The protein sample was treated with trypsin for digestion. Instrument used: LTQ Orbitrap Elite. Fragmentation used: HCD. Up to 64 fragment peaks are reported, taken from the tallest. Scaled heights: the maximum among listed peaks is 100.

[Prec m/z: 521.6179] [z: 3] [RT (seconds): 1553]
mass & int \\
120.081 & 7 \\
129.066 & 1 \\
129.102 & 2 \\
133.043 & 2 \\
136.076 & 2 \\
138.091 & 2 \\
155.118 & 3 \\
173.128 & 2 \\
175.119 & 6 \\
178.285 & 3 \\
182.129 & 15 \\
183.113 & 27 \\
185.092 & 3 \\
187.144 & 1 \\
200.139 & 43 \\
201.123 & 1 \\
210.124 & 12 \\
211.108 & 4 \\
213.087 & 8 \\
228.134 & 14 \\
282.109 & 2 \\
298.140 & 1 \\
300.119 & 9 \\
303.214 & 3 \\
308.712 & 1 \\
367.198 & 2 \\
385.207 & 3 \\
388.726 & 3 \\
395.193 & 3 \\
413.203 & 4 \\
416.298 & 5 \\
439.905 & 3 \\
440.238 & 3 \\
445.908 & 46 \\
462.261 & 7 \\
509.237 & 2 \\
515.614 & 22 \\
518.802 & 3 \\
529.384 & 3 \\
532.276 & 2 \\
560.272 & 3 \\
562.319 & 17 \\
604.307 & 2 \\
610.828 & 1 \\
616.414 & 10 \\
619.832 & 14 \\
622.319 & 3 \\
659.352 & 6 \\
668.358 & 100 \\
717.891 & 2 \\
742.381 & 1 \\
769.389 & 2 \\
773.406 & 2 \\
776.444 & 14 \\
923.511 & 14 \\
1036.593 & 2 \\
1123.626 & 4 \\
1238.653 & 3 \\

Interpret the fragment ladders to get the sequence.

A neutral mass of 1561.832 Da follows from the precursor at m/z 521.6179 with charge 3+.

y ions in order from the C-terminus, measured from water plus a proton (19.018):
y1 175.119: +156.101 = R
y2 303.214: +128.095 = K
y3 416.298: +113.084 = L/I
y4 529.384: +113.086 = L/I
y5 616.414: +87.030 = S
y6 776.444: +160.030 = C(+57.02)
y7 923.511: +147.067 = F
y8 1036.593: +113.082 = L/I
y9 1123.626: +87.033 = S
y10 1238.653: +115.027 = D
Step from the final y ion to the whole peptide (MH+): 324.19 = unidentified residues

Result: {324.19}DSLFC[+57.0215]SLLKR, incomplete where a mass is shown. I and L are not distinguished.

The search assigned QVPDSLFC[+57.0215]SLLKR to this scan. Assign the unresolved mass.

- QVP: calculated 324.180, observed 324.19
Calculated mass 1561.829 Da; observed 1561.832 Da.

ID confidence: almost certain, 99%
Peak annotations:
668.358,y11^2
445.908,y11^3
200.139,a2
183.113,SL-18 internal
515.614,precursor-18^3
562.319,y9^2
776.444,y6
228.134,b2
923.511,y7
619.832,y10^2
210.124,b2-18
616.414,y5
300.119,PDS internal
213.087,PD internal
120.081,imm. F
462.261,y7^2
175.119,y1
659.352,y11-18^2
416.298,y3
1123.626,y9
413.203,PDSL internal
211.108,b2-17
303.214,y2
529.384,y4
185.092,PD-28 internal
518.802,y8^2
622.319,b6-18
388.726,y6^2
1238.653,y10
560.272,PDSLF internal
282.109,PDS-18 internal
133.043,imm. C(cam)
173.128,SL-28 internal
1036.593,y8
509.237,b5-18
769.389,b7-18
717.891,y12^2
201.123,SL internal
610.828,y10-18^2
308.712,y5^2